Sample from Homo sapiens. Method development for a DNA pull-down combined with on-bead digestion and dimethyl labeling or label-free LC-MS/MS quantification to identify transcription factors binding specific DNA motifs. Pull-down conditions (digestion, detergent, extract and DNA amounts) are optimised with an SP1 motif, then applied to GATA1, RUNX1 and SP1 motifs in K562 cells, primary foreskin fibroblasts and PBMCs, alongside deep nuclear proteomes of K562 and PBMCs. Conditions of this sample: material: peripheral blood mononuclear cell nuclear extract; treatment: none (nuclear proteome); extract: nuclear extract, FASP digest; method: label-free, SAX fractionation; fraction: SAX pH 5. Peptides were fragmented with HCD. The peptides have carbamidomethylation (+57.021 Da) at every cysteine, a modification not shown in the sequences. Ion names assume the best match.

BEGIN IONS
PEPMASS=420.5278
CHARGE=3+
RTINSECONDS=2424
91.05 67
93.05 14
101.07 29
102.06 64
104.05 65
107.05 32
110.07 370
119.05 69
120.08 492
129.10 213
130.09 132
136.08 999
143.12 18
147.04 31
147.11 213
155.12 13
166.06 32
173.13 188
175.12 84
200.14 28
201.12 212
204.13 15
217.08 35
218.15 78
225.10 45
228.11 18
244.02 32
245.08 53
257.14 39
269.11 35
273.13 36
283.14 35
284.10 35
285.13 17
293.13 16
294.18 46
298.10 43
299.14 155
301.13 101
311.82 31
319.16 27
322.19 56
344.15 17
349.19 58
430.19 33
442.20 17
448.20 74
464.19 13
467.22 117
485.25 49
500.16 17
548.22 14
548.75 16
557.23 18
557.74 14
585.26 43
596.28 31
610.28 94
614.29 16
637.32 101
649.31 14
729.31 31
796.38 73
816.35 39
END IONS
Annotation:
147.11 → y1 +K
218.15 → y2 +A
349.19 → y3 +M
649.31 → y5 +YH
796.38 → y6 +F
467.22 → y7^2+ +H
311.82 → y7^3+
548.75 → y8^2+ +Y
464.19 → b3 +YYH
557.23 → b8^2+
129.10 → y1-H2O
130.09 → y1-NH3
200.14 → y2-H2O
201.12 → y2-NH3
299.14 → a2
257.14 → HF-CO internal
269.11 → HM internal
273.13 → YH-CO internal
285.13 → HF internal
301.13 → YH internal
448.20 → YHF internal
585.26 → HFYH internal
104.05 → M immonium
110.07 → H immonium
120.08 → F immonium
136.08 → Y immonium
Top hit: YYHFYHMAK
Confidence: 0.99
Precursor neutral mass: 1258.562 Da